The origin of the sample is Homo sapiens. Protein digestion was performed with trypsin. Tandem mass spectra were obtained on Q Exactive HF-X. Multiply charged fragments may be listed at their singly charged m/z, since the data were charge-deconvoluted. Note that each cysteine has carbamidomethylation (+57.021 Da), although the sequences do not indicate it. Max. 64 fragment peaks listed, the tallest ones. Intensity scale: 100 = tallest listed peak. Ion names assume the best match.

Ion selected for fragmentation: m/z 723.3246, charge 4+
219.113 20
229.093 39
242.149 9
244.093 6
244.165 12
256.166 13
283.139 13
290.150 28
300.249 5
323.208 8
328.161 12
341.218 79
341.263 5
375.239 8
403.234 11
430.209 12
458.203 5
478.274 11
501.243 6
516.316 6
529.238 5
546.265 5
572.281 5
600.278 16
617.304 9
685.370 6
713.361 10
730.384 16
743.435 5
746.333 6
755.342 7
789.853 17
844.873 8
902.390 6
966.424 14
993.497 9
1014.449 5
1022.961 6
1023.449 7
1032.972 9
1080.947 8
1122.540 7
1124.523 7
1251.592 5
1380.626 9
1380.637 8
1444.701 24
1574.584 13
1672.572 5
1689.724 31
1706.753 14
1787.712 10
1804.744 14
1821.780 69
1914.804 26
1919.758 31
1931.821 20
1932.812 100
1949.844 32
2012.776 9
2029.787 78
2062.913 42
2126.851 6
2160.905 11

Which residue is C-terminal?
Lysine, K.

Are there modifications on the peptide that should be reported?
Affirmative: phosphorylation on S13.

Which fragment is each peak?
y2 +PK	244.165
y3 +P	341.218
y4 +H	478.274
y8	993.497
y9 +E	1122.540
y10 +E	1251.592
y11 +E	1380.626
y12++ +E	755.342
y14 +QS[Phospho]	1804.744
y15 +D	1919.758
y17 +IQ	2160.905
y17++	1080.947
b3 +GGN	229.093
b4 +V	328.161
b6 +FA	546.265
b7 +A	617.304
b8 +L	730.384
y3-H2O	323.208
y12-H2O++	746.333
y13-H3PO4++	789.853
y14-H3PO4	1706.753
y14-NH3	1787.712
y15-H3PO4	1821.780
y16-H3PO4	1949.844
y16-H2O	2029.787
y17-H3PO4	2062.913
b5-NH3	458.203
b6-NH3	529.238
b7-NH3	600.278
b8-NH3	713.361
internal-FA	219.113
internal-IQ	242.149
internal-QD	244.093
internal-AAL	256.166
internal-FAA	290.150
internal-FAAL	403.234

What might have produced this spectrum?
GGNVFAALIQDQS[Phospho]EEEEEEEKHPPK (prob. 0.99)

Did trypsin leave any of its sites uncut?
n = 1; after K21.

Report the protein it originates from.
ATP-binding cassette sub-family F member 1 (ABCF1, Q8NE71), residues 128 to 152.